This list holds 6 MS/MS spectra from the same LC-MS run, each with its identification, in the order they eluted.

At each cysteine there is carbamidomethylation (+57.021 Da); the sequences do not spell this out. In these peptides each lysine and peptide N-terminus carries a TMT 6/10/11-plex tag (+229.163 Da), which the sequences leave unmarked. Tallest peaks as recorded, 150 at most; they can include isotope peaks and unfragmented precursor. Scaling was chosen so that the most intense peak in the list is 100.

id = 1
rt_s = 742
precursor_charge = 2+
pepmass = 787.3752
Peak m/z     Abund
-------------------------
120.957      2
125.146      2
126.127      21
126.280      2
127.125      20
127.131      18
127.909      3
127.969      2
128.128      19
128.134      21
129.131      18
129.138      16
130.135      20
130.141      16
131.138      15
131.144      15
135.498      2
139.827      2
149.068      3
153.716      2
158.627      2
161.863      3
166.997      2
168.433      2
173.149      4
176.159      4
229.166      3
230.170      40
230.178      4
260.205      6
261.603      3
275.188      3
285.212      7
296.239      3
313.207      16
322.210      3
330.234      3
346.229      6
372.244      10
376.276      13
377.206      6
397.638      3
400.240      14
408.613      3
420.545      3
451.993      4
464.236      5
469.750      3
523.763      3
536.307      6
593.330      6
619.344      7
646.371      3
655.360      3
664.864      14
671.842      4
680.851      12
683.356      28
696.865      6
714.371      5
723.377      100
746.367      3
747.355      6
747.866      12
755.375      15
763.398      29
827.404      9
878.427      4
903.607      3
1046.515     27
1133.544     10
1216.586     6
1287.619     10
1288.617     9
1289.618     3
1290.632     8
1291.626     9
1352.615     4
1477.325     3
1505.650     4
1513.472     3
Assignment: M[+15.9949]SPADGSM[+15.9949]CK
Match confidence: 0.90
Cleavages seen: 5 of 9
Assignments: 126.13: reporter ion; 127.13: reporter ion; 127.13: reporter ion; 128.13: reporter ion; 128.13: reporter ion; 129.13: reporter ion; 129.14: reporter ion; 130.14: reporter ion; 130.14: reporter ion; 131.14: reporter ion; 131.14: reporter ion; 230.17: cleaved tag; 376.28: y1; 377.21: b1; 400.24: b2-CH4SO; 464.24: b2; 536.31: y2; 619.34: y3-CH4SO; 683.36: b5-CH4SO; 747.36: b5; 755.38: precursor-CH4SO 2+; 763.40: y5-CH4SO; 878.43: y6-CH4SO; 1046.52: y8-CH4SO; 1133.54: y9-CH4SO

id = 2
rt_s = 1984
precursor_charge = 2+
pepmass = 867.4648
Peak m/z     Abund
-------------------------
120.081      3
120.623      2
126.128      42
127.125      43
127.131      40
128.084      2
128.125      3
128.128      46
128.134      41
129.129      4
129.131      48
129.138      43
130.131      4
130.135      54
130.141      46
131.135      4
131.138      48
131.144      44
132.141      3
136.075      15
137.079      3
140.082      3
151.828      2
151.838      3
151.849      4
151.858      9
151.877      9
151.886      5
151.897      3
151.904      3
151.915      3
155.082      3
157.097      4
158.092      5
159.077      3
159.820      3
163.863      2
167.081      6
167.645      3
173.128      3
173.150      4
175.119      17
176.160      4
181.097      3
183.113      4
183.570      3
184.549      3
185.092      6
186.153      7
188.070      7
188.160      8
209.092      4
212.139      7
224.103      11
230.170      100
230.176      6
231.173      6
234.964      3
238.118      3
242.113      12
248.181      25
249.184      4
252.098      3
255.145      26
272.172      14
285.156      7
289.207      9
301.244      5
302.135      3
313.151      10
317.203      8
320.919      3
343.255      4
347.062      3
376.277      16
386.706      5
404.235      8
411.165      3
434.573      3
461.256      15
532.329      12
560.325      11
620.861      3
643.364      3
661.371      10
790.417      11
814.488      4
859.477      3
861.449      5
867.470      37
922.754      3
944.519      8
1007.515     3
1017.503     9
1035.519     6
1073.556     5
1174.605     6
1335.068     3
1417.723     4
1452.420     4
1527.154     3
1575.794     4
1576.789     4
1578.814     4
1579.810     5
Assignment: SSGVTEASSLLGGSPR
Match confidence: 0.99
Cleavages seen: 10 of 15
Assignments: 126.13: reporter ion; 127.13: reporter ion; 127.13: reporter ion; 128.13: reporter ion; 128.13: reporter ion; 128.13: reporter ion; 129.13: reporter ion; 129.13: reporter ion; 129.14: reporter ion; 130.13: reporter ion; 130.14: reporter ion; 130.14: reporter ion; 131.14: reporter ion; 131.14: reporter ion; 131.14: reporter ion; 132.14: reporter ion isotope; 158.09: y1-NH3; 175.12: y1; 224.10: int GSP-H2O; 230.17: cleaved tag; 231.17: cleaved tag isotope; 242.11: int GSP; 255.15: y2-NH3; 272.17: y2; 289.21: a1; 302.14: int TEA; 317.20: b1; 404.24: b2; 461.26: b3; 532.33: a4; 560.33: b4; 643.36: b5-H2O; 661.37: b5; 790.42: b6; 861.45: b7; 867.47: precursor 2+; 944.52: y10; 1007.52: a9; 1017.50: b9-H2O; 1035.52: b9; 1073.56: y11; 1174.61: y12; 1417.72: y15

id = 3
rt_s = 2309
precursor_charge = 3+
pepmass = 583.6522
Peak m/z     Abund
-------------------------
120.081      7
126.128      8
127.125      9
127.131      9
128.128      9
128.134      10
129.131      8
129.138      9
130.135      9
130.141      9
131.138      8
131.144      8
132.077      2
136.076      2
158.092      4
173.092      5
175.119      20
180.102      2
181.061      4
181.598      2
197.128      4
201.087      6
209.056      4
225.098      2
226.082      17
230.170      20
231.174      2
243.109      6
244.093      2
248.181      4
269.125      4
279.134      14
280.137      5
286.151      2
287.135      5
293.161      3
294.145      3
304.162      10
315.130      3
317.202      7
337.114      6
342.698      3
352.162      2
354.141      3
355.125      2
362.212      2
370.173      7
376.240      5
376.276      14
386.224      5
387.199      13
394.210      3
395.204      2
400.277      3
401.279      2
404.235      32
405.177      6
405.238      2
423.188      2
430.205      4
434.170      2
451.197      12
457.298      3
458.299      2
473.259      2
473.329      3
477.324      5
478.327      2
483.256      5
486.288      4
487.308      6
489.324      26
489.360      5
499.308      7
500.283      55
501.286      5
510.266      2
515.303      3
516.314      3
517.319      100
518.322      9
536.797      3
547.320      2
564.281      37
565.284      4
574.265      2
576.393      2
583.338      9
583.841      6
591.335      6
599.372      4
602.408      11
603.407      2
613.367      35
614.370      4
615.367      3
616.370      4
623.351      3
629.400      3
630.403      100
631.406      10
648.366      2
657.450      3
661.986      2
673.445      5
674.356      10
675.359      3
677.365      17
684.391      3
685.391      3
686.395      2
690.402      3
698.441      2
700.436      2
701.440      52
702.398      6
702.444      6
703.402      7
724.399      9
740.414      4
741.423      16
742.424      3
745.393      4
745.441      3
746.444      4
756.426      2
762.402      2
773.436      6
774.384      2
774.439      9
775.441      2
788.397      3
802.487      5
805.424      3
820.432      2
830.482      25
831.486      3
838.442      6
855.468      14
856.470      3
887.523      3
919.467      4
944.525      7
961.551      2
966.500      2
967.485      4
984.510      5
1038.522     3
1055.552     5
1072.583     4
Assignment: SSLLAENQILM[+15.9949]ER
Match confidence: 0.99
Cleavages seen: 12 of 12
Protein match: Protein Hook homolog 3 (Hook3, A0A8I5ZWS4)
Assignments: 126.13: reporter ion; 127.13: reporter ion; 127.13: reporter ion; 128.13: reporter ion; 128.13: reporter ion; 129.13: reporter ion; 129.14: reporter ion; 130.14: reporter ion; 130.14: reporter ion; 131.14: reporter ion; 131.14: reporter ion; 158.09: y1-NH3; 173.09: int AE-CO; 175.12: y1; 201.09: int AE; 226.08: int EN-H2O; 230.17: cleaved tag; 231.17: cleaved tag isotope; 243.11: int NQ; 244.09: int EN; 286.15: y2-H2O; 287.14: y2-NH3; 304.16: y2; 315.13: int AEN; 317.20: b1; 376.24: a2; 386.22: b2-H2O; 387.20: y3-CH4SO; 394.21: y6-H2O 2+; 404.24: b2; 405.24: b2 isotope; 434.17: y3-NH3; 451.20: y3; 489.32: a3; 499.31: b3-H2O; 500.28: y4-CH4SO; 501.29: y4-CH4SO isotope; 517.32: b3; 518.32: b3 isotope; 564.28: y4; 565.28: y4 isotope; 602.41: a4; 603.41: a4 isotope; 613.37: y5-CH4SO; 614.37: y5-CH4SO isotope; 630.40: b4; 631.41: b4 isotope; 673.45: a5; 677.37: y5; 701.44: b5; 702.44: b5 isotope; 741.42: y6-CH4SO; 742.42: y6-CH4SO isotope; 788.40: y6-NH3; 802.49: a6; 805.42: y6; 830.48: b6; 831.49: b6 isotope; 855.47: y7-CH4SO; 856.47: y7-CH4SO isotope; 919.47: y7; 944.53: b7; 984.51: y8-CH4SO; 1055.55: b8-NH3; 1072.58: b8

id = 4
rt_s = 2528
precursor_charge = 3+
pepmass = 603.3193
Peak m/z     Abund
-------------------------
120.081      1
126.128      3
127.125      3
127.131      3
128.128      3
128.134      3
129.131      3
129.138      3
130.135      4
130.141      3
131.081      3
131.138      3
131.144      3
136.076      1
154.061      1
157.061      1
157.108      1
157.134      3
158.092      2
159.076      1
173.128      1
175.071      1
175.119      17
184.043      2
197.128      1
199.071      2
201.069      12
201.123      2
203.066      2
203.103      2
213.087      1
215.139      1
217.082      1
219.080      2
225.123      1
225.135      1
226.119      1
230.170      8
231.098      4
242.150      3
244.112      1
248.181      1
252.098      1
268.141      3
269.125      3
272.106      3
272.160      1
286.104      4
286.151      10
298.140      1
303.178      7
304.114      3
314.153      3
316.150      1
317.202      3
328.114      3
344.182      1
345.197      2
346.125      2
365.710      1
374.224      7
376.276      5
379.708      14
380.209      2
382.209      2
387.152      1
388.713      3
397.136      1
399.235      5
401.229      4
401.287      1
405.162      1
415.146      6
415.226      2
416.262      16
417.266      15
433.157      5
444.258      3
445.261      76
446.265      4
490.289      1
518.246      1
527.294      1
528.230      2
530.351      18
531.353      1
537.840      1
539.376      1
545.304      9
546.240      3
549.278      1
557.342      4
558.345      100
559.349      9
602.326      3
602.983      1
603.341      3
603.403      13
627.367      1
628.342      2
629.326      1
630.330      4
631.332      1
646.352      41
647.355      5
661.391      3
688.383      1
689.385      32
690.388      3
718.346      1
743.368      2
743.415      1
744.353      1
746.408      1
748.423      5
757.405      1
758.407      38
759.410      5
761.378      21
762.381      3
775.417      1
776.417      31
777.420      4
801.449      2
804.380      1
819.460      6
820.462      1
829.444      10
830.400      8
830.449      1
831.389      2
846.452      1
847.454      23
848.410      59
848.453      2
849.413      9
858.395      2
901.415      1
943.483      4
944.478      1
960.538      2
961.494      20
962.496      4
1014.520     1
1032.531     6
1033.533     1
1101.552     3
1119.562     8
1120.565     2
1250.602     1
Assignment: SGAIMSALSDTEIQR
Match confidence: 0.99
Cleavages seen: 14 of 14
Assignments: 126.13: reporter ion; 127.13: reporter ion; 127.13: reporter ion; 128.13: reporter ion; 128.13: reporter ion; 129.13: reporter ion; 129.14: reporter ion; 130.14: reporter ion; 130.14: reporter ion; 131.08: int SA-CO; 131.14: reporter ion; 131.14: reporter ion; 157.11: y1-H2O; 158.09: y1-NH3; 159.08: int SA; 173.13: int LS-CO; 175.07: int SD-CO; 175.12: y1; 199.07: int DT-H2O; 201.07: int MS-H2O; 201.12: int LS; 203.07: int SD; 203.10: int TE-CO; 213.09: int TE-H2O; 217.08: int DT; 219.08: int MS; 230.17: cleaved tag; 231.10: int TE; 242.15: int IQ; 272.16: int SAL; 286.10: int SDT-H2O; 286.15: y2-NH3; 298.14: int LSD-H2O; 303.18: y2; 304.11: int SDT; 316.15: int LSD; 317.20: b1; 328.11: int DTE-H2O; 344.18: int TEI; 346.13: int DTE; 374.22: b2; 399.24: y3-NH3; 416.26: y3; 433.16: int SDTE; 445.26: b3; 446.27: b3 isotope; 527.29: y4-H2O; 530.35: a4; 531.35: a4 isotope; 545.30: y4; 558.35: b4; 559.35: b4 isotope; 628.34: y5-H2O; 629.33: y5-NH3; 646.35: y5; 647.36: y5 isotope; 661.39: a5; 689.39: b5; 690.39: b5 isotope; 743.37: y6-H2O; 744.35: y6-NH3; 748.42: a6; 758.41: b6-H2O; 759.41: b6-H2O isotope; 761.38: y6; 762.38: y6 isotope; 776.42: b6; 777.42: b6 isotope; 819.46: a7; 820.46: a7 isotope; 829.44: b7-H2O; 830.40: y7-H2O; 830.45: b7-H2O isotope; 831.39: y7-NH3; 847.45: b7; 848.41: y7; 848.45: b7 isotope; 849.41: y7 isotope; 943.48: y8-H2O; 960.54: b8; 961.49: y8; 962.50: y8 isotope; 1014.52: y9-H2O; 1032.53: y9; 1033.53: y9 isotope; 1101.55: y10-H2O; 1119.56: y10; 1120.57: y10 isotope; 1250.60: y11

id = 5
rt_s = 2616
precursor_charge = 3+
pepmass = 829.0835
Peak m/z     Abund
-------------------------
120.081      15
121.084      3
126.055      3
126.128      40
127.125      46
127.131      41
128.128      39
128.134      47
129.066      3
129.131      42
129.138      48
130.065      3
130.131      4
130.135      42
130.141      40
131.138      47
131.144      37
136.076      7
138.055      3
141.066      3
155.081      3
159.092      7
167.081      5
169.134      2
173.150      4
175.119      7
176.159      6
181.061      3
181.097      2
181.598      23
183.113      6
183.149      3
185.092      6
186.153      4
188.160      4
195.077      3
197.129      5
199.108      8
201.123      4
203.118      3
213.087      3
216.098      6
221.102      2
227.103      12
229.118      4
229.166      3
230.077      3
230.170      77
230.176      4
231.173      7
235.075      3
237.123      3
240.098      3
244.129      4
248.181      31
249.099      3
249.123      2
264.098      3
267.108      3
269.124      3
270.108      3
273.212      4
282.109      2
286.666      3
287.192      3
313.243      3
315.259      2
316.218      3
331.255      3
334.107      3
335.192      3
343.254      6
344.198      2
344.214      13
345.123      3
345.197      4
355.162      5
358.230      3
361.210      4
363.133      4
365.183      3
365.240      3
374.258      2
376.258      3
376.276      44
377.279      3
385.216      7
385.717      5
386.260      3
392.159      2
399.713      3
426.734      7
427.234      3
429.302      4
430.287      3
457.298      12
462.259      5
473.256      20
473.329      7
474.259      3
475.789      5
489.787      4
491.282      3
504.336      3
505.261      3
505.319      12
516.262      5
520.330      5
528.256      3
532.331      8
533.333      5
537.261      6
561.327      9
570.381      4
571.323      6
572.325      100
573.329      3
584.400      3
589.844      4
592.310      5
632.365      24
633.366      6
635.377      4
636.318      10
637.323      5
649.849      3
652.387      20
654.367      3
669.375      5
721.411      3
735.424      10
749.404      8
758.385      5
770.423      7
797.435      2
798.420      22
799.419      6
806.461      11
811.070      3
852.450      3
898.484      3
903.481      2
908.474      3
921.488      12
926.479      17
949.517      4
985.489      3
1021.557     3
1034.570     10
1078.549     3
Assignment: NLDPEQM[+15.9949]SQVLDAM[+15.9949]FEK
Match confidence: 0.99
Cleavages seen: 10 of 16
Protein match: cAMP-dependent protein kinase type II-beta regulatory subunit (Prkar2b, P12369)
Assignments: 120.08: immonium F; 121.08: immonium F isotope; 126.13: reporter ion; 127.13: reporter ion; 127.13: reporter ion; 128.13: reporter ion; 128.13: reporter ion; 129.13: reporter ion; 129.14: reporter ion; 130.13: reporter ion; 130.14: reporter ion; 130.14: reporter ion; 131.14: reporter ion; 131.14: reporter ion; 230.17: cleaved tag; 231.17: cleaved tag isotope; 316.22: a1; 334.11: int DAM[+15.9949]; 344.21: b1; 345.12: int QM[+15.9949]S-H2O; 355.16: int PEQ; 363.13: int QM[+15.9949]S; 376.28: y1; 377.28: y1 isotope; 429.30: a2; 457.30: b2; 505.32: y2; 572.33: b3; 573.33: b3 isotope; 652.39: y3; 669.38: b4; 735.42: y4-CH4SO; 770.42: a5; 798.42: b5; 799.42: b5 isotope; 806.46: y5-CH4SO; 852.45: y5-H2O; 898.48: a6; 908.47: b6-H2O; 921.49: y6-CH4SO; 926.48: b6; 985.49: y6; 1034.57: y7-CH4SO

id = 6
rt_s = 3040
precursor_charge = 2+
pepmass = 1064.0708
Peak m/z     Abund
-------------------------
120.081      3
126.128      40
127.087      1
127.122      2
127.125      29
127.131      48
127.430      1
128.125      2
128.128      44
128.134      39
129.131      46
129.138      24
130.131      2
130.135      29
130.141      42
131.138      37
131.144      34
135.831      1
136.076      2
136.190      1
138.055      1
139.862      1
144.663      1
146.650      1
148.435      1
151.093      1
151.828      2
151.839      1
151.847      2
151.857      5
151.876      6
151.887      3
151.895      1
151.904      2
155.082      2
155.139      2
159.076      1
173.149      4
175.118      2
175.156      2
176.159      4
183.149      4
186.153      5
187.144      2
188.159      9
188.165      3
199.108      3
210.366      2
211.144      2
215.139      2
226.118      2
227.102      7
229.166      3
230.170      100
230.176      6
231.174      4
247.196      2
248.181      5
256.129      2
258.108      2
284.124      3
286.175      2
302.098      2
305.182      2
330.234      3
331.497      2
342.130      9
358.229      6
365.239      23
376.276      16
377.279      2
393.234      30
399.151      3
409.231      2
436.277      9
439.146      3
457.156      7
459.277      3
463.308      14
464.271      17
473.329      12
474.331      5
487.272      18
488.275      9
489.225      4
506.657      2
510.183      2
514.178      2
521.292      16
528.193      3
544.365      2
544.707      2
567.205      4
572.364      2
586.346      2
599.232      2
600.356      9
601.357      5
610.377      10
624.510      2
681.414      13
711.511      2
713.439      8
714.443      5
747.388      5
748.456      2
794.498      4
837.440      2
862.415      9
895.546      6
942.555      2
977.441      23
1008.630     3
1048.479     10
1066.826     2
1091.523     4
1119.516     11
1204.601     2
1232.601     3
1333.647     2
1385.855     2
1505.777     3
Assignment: YAGPEDDAAITLAFSK
Match confidence: 0.99
Cleavages seen: 14 of 15
Assignments: 120.08: immonium F; 126.13: reporter ion; 127.12: reporter ion; 127.13: reporter ion; 127.13: reporter ion; 128.13: reporter ion; 128.13: reporter ion; 128.13: reporter ion; 129.13: reporter ion; 129.14: reporter ion; 130.13: reporter ion; 130.14: reporter ion; 130.14: reporter ion; 131.14: reporter ion; 131.14: reporter ion; 136.08: immonium Y; 226.12: int AGP; 230.17: cleaved tag; 231.17: cleaved tag isotope; 258.11: int DAA; 284.12: int GPE; 286.18: int AIT; 302.10: int DDA; 342.13: int PED; 365.24: a1; 376.28: y1; 377.28: y1 isotope; 393.23: b1; 399.15: int GPED; 436.28: a2; 457.16: int PEDD; 463.31: y2; 464.27: b2; 521.29: b3; 528.19: int PEDDA; 599.23: int PEDDAA; 610.38: y3; 681.41: y4; 747.39: b5; 794.50: y5; 862.42: b6; 895.55: y6; 977.44: b7; 1008.63: y7; 1048.48: b8; 1091.52: a9; 1119.52: b9; 1204.60: a10; 1232.60: b10; 1333.65: b11

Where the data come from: Sample organism: Rattus norvegicus. Sample details: material: whole brain. Peptides were produced with trypsin as the protease. Which instrument and fragmentation? Orbitrap Fusion and HCD.